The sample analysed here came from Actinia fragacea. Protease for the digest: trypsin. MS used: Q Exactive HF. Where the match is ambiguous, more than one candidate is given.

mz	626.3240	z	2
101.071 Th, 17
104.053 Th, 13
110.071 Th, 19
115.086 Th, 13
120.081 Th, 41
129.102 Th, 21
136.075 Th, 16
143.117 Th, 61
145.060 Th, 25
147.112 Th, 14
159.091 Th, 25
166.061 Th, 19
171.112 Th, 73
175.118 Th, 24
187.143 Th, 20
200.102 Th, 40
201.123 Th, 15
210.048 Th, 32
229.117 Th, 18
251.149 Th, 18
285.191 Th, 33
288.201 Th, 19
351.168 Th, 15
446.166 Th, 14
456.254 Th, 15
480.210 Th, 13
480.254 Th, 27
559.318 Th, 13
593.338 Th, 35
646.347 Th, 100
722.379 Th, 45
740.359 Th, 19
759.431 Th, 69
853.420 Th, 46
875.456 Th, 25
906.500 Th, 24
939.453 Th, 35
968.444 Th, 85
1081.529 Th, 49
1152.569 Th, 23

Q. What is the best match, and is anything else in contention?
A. VALDMEIAAYR (high, 99%)

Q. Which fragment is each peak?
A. 104.05 [immonium M], 136.08 [immonium Y], 143.12 [a2], 171.11 [b2], 175.12 [y1], 201.12 [int LD-CO], 229.12 [int LD], 480.25 [y4], 593.34 [y5], 722.38 [y6], 853.42 [y7], 968.44 [y8], 1081.53 [y9], 1152.57 [y10]

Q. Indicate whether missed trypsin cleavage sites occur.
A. Count: 0.

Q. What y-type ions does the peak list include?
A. y1, y4, y5, y6, y7, y8, y9 and y10.

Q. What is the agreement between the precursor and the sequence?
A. Theoretical m/z 626.3237; mass error +0.4 ppm.